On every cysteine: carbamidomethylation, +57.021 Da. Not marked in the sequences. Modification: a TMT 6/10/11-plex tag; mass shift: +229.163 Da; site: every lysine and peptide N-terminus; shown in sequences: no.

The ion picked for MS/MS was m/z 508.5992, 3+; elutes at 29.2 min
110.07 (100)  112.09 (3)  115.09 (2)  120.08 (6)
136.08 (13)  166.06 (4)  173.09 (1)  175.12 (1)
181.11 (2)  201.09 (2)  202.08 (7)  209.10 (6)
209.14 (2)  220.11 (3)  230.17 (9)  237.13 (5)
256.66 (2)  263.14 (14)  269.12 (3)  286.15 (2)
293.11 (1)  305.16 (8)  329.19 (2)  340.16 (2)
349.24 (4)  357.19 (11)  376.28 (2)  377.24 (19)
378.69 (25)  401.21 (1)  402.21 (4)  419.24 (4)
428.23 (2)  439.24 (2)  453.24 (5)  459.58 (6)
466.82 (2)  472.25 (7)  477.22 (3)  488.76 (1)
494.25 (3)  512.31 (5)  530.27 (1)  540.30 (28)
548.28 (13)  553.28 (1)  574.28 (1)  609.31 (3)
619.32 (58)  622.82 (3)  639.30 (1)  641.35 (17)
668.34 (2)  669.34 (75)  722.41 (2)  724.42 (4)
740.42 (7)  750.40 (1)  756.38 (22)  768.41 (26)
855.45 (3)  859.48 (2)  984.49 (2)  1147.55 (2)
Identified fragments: y2 at 263.14, y3 at 419.24, y4 at 548.28, y5 at 619.32, y6 at 756.38, y6^2 at 378.69, y7 at 855.45, y7^2 at 428.23, y8 at 984.49, y9 at 1147.55, y9^2 at 574.28, b1 at 377.24, b2 at 540.30, b3 at 669.34, b4 at 768.41, b5^2 at 453.24, b6^2 at 488.76, b7^2 at 553.28, y3-17 at 402.21, y4-18 at 530.27, b4-18 at 750.40, b8-17^2 at 622.82, a1 at 349.24, a2 at 512.31, a3 at 641.35, a4 at 740.42, internal-AE-28 at 173.09, internal-HA-28 at 181.11, internal-AE at 201.09, internal-HA at 209.10, internal-VH-28 at 209.14, internal-VH at 237.13, internal-ER at 286.15, internal-YE at 293.11, internal-AER at 357.19, internal-HAER at 494.25, Imm-H at 110.07, Imm-R-17 at 112.09, Imm-F at 120.08, Imm-Y at 136.08, tag ion at 230.17
Best hit: FYEVHAERPF, 99%
Chemical formula: C70[13C]4H103N16[15N]O18
Calculated mass: 1522.7772 Da
Precursor mass error: -0.9 ppm
Neutral mass: 1522.776 Da
Cleavage: one end was not made by the enzyme

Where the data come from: The specimen is from Chryseobacterium sp. P567. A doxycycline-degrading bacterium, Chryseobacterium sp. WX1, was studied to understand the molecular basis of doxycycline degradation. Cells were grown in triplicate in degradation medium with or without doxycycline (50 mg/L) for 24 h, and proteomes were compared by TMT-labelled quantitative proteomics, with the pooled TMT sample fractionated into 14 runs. Sample conditions: strain: WX1; material: cells; time: 24 h; medium: doxycycline degradation medium. Protein digestion was performed with trypsin. How were the spectra acquired? On Orbitrap Exploris 480, using HCD.